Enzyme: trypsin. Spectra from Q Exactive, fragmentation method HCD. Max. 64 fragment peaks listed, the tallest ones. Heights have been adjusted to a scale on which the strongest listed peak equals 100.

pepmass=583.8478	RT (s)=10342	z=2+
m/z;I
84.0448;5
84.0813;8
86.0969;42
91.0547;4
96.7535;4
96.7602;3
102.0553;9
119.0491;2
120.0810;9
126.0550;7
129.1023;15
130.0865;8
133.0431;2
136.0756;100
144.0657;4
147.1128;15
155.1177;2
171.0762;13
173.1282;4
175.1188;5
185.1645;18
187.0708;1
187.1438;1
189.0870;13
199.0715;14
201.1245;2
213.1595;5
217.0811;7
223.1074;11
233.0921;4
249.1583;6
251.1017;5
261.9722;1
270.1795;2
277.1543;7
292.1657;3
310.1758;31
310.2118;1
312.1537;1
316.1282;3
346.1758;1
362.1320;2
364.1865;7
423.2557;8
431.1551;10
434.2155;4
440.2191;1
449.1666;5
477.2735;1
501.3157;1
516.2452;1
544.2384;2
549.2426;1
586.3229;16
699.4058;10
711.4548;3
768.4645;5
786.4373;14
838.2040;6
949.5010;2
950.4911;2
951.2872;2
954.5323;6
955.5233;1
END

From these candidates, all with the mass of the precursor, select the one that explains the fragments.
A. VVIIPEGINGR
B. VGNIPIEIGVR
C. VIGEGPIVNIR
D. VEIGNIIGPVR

Candidate C, VIGEGPIVNIR. The matched b and y ions number 1 for A, 1 for B, 7 for C and 2 for D.

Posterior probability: 0.99
Assignments: 86.0969 -> imm(L/I), 185.1645 -> a2, 102.0553 -> imm(E), 954.5323 -> y9, 84.0448 -> imm(E-H2O), 175.1188 -> y1, 768.4645 -> y7, 213.1595 -> b2, 711.4548 -> y6, 270.1795 -> b3, 501.3157 -> y4
Probably mixed in: ESYSIYIYK, 2+, precursor 583.29. Ions: 147.1128 -> y1, 217.0811 -> b2, 310.1758 -> y2, 586.3229 -> y4, 699.4058 -> y5, 786.4373 -> y6, 949.5010 -> y7